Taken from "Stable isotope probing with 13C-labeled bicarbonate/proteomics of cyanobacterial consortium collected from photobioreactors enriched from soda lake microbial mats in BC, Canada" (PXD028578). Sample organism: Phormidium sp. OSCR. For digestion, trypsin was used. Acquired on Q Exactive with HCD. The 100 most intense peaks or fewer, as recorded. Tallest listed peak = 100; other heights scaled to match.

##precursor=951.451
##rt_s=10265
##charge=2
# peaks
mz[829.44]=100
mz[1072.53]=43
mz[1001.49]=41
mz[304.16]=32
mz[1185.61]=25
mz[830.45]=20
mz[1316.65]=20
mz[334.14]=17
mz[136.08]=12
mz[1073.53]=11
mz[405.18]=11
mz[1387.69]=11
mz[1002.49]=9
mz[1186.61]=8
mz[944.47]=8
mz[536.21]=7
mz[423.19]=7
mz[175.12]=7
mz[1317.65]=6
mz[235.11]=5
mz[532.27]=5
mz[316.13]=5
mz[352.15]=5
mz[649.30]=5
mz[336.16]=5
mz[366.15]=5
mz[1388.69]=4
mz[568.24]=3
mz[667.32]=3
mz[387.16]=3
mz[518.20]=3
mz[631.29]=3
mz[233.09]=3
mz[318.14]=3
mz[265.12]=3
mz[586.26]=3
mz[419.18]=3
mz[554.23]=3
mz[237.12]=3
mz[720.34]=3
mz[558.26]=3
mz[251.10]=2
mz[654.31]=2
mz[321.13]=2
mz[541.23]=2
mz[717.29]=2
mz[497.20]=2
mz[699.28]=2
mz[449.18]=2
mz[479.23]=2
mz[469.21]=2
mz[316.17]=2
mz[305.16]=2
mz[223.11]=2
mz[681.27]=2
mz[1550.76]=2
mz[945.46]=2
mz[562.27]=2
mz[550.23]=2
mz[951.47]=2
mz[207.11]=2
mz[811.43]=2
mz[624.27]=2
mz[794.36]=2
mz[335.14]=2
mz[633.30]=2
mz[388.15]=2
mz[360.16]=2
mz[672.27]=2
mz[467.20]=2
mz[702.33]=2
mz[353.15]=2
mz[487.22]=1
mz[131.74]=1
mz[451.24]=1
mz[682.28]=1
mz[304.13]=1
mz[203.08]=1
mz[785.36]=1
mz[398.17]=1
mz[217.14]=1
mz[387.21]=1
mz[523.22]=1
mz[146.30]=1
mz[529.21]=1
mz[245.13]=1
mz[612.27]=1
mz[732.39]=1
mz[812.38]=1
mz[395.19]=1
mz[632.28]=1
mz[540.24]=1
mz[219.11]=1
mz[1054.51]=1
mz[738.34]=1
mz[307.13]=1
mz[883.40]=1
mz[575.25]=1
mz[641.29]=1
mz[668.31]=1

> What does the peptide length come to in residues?
17 residues in total.

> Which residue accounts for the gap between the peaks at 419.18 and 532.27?
The observed gap, 113.09, agrees with the residue mass of leucine or isoleucine (L/I), 113.08.

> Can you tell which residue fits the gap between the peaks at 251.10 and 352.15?
Peak-to-peak difference 101.05; matches threonine (T), residue mass 101.05.

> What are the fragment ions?
* 175.12 = y(1)
* 304.16 = y(2)
* 419.18 = y(3)
* 532.27 = y(4)
* 732.39 = y(6)
* 829.44 = y(7)
* 944.47 = y(8)
* 1001.49 = y(9)
* 1072.53 = y(10)
* 1185.61 = y(11)
* 1316.65 = y(12)
* 1387.69 = y(13)
* 1550.76 = y(14)
* 251.10 = b(2)
* 352.15 = b(3)
* 586.26 = b(5)
* 717.29 = b(6)
* 811.43 = y(7)-H2O
* 1054.51 = y(10)-H2O
* 233.09 = b(2)-H2O
* 334.14 = b(3)-H2O
* 497.20 = b(4)-H2O
* 568.24 = b(5)-H2O
* 699.28 = b(6)-H2O
* 883.40 = b(8)-H2O
* 223.11 = a(2)
* 558.26 = a(5)
* 203.08 = int(AM)
* 207.11 = int(YA-CO)
* 217.14 = int(ML-CO)
* 235.11 = int(YA)
* 237.12 = int(TY-CO)
* 245.13 = int(ML)
* 265.12 = int(TY)
* 316.17 = int(AML)
* 318.14 = int(TYA-H2O)
* 336.16 = int(TYA)
* 366.15 = int(YAM)
* 387.21 = int(AMLA)
* 423.19 = int(STYA)
* 467.20 = int(TYAM)
* 479.23 = int(YAML)
* 136.08 = Y immonium
* 305.16 = y(2) iso1
* 335.14 = b(3)-H2O iso1
* 353.15 = b(3) iso1
* 830.45 = y(7) iso1
* 945.46 = y(8) iso1
* 1002.49 = y(9) iso1
* 1073.53 = y(10) iso1
* 1186.61 = y(11) iso1
* 1317.65 = y(12) iso1
* 1388.69 = y(13) iso1

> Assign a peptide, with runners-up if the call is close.
YSTYAMLAGDPSILDER
Reliability: high, 99%

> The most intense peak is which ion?
m/z 829.44 is y(7): the last 7 residues (PSILDER), charge 1+.

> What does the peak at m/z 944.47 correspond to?
Identity of m/z 944.47: y(8) - the last 8 residues (DPSILDER), charge 1+.